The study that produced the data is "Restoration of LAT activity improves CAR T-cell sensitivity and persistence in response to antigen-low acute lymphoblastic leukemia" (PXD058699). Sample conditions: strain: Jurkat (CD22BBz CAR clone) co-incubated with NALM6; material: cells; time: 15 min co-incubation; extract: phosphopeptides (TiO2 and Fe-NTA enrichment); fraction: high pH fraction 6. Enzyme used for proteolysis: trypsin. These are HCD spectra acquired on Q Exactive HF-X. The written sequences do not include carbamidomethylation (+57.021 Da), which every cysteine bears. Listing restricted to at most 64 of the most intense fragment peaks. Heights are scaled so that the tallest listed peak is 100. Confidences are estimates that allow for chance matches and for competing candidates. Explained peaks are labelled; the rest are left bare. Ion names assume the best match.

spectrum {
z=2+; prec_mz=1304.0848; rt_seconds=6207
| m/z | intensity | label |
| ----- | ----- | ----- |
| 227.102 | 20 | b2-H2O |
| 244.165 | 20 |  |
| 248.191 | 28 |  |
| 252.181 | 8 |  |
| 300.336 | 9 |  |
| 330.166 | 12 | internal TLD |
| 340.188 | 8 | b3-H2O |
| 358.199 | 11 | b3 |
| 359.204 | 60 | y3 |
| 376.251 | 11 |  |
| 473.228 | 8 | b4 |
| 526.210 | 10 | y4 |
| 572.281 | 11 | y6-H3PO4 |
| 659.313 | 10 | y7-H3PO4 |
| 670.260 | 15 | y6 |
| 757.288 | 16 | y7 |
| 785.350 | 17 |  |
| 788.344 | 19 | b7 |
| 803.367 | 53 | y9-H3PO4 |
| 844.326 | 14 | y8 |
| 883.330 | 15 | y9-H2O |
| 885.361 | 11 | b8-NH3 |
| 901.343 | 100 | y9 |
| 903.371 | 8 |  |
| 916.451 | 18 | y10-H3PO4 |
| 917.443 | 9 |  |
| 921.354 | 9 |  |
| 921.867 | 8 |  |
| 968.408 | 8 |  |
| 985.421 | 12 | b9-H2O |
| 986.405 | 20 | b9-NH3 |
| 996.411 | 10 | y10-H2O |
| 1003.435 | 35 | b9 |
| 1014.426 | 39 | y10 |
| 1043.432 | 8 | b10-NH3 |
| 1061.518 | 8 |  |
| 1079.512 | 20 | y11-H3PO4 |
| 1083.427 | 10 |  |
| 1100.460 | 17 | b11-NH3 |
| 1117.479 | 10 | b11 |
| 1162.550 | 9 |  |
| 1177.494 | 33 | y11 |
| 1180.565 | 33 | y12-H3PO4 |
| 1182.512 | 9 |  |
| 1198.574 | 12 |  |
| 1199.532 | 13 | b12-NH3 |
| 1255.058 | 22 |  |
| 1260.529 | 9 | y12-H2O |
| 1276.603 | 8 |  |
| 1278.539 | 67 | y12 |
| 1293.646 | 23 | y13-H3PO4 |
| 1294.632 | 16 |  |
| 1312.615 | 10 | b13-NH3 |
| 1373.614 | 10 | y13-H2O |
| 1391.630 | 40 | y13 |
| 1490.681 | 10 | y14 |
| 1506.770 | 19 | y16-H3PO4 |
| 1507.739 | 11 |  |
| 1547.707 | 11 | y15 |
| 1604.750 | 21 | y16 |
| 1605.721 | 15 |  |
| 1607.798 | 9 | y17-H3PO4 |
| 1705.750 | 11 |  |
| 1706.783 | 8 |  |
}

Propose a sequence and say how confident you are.
(ac)-TTLDSNNNTGGVITYIGSSGSS(ph)PSR
Confidence in the match: strong
Other contenders: n/a

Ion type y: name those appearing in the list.
y3, y4, y6, y7, y8, y9, y10, y11, y12, y13, y14, y15 and y16.

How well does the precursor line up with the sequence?
The mass error is +2.0 ppm, as the calculated m/z is 1304.0821.

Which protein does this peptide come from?
Nuclear receptor subfamily 1 group D member 1 (NR1D1, P20393), residues 2 to 26.